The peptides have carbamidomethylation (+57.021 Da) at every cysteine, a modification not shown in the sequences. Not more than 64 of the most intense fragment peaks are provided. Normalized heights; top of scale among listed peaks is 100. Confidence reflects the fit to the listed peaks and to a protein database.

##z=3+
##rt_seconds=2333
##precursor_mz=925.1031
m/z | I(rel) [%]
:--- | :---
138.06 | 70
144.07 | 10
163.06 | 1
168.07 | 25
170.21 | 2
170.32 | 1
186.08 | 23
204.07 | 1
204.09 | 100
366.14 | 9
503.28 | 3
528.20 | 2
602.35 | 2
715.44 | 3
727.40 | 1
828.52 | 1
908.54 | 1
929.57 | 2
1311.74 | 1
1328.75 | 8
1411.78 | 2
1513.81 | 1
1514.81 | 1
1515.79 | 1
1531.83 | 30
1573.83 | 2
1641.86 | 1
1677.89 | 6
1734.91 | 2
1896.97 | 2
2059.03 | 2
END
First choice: GVN(HexNAc4Hex3Fuc1)ETLLVNELK, 0.90
Modified residues: an N-glycan of composition HexNAc4Hex3Fuc1 on N3 | Elemental formula: C114H193N19O59 | Precursor mass error: +6.8 ppm | Intensity explained: 95% | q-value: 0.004 | Species: Mus musculus | Neutral mass: 2772.287 Da | Residues whose order the peaks leave open: G1-E4, N9-K12
Identified fragments: 204.09 HexNAc; 138.06 HexNAc fragment; 1531.83 Y1; 168.07 HexNAc-2H2O; 186.08 HexNAc-H2O; 144.07 HexNAc fragment; 366.14 HexHexNAc; 1328.75 Y0; 1677.89 Y1+Fuc; 503.28 y4; 715.44 y6; 2059.03 Y4; 602.35 y5; 528.20 Hex2HexNAc; 1896.97 Y3; 1734.91 Y2; 929.57 y8; 828.52 y7; 727.40 b7

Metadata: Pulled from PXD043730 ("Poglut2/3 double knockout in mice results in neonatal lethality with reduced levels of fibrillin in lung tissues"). The sample was obtained from Mus musculus. Protease for the digest: trypsin. Instrument = Q Exactive; fragmentation = HCD.